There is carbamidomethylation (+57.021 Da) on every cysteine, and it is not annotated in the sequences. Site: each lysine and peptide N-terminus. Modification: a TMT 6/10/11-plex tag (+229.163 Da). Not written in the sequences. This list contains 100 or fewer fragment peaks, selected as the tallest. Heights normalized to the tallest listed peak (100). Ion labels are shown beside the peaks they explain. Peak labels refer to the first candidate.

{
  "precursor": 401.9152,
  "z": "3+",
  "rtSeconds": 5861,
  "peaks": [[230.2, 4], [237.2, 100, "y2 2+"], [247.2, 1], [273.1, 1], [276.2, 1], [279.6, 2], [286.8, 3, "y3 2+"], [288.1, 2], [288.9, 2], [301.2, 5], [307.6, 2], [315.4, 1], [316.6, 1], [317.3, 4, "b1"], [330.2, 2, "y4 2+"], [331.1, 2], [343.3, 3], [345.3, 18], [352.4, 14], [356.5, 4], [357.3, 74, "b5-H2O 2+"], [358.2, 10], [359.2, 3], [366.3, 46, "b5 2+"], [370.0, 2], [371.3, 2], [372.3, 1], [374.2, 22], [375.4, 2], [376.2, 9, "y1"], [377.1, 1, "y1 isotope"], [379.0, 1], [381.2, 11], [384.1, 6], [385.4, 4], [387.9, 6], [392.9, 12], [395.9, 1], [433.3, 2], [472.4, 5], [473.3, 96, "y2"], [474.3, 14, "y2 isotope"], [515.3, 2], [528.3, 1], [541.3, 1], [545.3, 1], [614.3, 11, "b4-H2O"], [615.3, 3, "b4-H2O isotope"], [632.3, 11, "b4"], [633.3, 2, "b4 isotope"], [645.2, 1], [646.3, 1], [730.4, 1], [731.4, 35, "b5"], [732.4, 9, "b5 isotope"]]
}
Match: SVESVPK
Conf.: 0.80

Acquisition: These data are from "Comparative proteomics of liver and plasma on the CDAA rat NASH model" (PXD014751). The sample analysed here came from Rattus norvegicus. The sample: strain: Han Wistar (RjHan:WI); time: 12 weeks on diet; diet: CDAA and CSAA animals mixed in one TMT plex. Proteins were digested with trypsin. Fragmentation was carried out by CID, with Orbitrap Fusion Lumos as the instrument. Expect fragment mass errors of up to 0.5 m/z.